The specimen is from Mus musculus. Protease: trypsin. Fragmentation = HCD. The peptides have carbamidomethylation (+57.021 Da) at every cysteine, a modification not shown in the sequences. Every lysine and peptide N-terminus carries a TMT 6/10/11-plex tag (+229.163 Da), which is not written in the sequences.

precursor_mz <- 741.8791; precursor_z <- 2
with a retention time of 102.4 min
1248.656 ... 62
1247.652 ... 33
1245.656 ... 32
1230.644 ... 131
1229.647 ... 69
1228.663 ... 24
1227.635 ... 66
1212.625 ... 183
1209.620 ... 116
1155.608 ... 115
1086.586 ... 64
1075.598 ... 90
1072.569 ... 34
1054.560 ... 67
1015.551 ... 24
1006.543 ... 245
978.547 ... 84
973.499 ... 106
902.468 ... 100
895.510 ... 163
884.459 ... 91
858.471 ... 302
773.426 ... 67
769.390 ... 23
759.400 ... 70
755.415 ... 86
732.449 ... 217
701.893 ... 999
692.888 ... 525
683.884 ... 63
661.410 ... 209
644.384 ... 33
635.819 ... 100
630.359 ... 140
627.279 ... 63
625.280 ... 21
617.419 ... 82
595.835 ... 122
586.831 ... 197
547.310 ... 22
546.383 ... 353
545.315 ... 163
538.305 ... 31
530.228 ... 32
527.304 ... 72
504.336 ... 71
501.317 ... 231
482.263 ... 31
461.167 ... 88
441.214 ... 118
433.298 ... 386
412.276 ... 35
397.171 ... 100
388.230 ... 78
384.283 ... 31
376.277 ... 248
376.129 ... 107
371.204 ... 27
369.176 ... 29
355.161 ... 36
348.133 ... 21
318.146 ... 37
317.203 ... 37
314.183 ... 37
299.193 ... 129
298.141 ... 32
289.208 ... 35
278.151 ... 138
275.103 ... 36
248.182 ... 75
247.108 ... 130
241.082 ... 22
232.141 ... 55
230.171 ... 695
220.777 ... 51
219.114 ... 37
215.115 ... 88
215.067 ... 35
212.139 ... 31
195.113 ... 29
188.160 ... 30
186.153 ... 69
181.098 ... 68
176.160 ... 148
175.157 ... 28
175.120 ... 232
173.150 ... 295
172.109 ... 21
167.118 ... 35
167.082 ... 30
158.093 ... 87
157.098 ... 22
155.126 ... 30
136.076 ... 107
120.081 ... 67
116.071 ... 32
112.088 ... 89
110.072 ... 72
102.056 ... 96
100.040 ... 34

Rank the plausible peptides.
S[+79.9663]IDVEELGVGR
Confidence in the match: 99%
Lower-ranked matches: none

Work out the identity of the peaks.
102.056: E immonium, 112.088: R-NH3 immonium, 158.093: y1-NH3, 175.120: y1, 215.115: y2-NH3, 230.171: cleaved tag, 232.141: y2, 314.183: y3-NH3, 369.176: a1, 371.204: y4-NH3, 388.230: y4, 397.171: b1, 412.276: b2-H3PO4, 482.263: a2, 501.317: y5, 527.304: b3-H3PO4, 625.280: b3, 630.359: y6, 692.888: p-H3PO4^2+, 755.415: b5-H3PO4, 759.400: y7, 858.471: y8, 884.459: b6-H3PO4, 973.499: y9, 1054.560: b8-H3PO4, 1086.586: y10

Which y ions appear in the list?
y1, y2, y4, y5, y6, y7, y8, y9 and y10.

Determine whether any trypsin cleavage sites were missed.
None were missed.